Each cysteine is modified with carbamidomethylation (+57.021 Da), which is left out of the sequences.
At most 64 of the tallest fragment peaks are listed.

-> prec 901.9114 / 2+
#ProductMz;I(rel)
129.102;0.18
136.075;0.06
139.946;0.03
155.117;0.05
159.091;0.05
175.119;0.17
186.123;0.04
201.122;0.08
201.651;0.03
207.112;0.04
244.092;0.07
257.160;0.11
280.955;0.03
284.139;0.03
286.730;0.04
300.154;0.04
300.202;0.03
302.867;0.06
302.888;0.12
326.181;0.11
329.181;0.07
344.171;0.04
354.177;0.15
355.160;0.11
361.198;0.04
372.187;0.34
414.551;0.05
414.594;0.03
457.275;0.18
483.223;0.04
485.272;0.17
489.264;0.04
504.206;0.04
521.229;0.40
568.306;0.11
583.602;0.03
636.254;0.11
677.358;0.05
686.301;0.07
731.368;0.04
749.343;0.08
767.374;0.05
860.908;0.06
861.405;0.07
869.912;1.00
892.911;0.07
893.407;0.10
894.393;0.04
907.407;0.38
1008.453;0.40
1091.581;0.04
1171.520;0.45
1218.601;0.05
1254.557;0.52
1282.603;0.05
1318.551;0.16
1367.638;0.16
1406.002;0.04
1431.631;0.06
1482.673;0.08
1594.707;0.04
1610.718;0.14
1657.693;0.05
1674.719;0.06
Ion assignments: 136.075: Y immonium; 159.091: W immonium; 175.119: y1; 186.123: b2; 244.092: internal-GAD; 257.160: b3; 300.154: internal-ADI; 344.171: y2-NH3; 354.177: b4-H2O; 355.160: b4-NH3; 361.198: y2; 372.187: b4; 457.275: a5; 485.272: b5; 504.206: y3-NH3; 521.229: y3; 568.306: b6-CH4SO; 636.254: y4; 731.368: b7-CH4SO; 749.343: y5; 869.912: p-CH4SO++; 892.911: p-H2O++; 893.407: p-NH3++; 907.407: y7; 1008.453: y8; 1171.520: y9; 1218.601: b12-CH4SO; 1254.557: y10-CH4SO; 1282.603: b12; 1318.551: y10; 1367.638: y11-CH4SO; 1431.631: y11; 1482.673: y12-CH4SO; 1610.718: y14-CH4SO; 1657.693: y14-NH3; 1674.719: y14
Call: KGADIM(ox)YTGTLDCWR - confident, 99%
PTMs: oxidation on M6
Elemental formula: C77H119N21O25S2
Share of listed intensity explained: 80%
Source protein: ADP/ATP translocase 1 (Slc25a4, P48962)
Location: 245-259
Species: Mus musculus
Neutral mass: 1801.808 Da
Residues the ladder does not order: G9-T10

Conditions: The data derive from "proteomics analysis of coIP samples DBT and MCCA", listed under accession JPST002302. Source organism: Mus musculus. Digestion of the proteins employed trypsin. Spectra were recorded on Q Exactive using HCD fragmentation.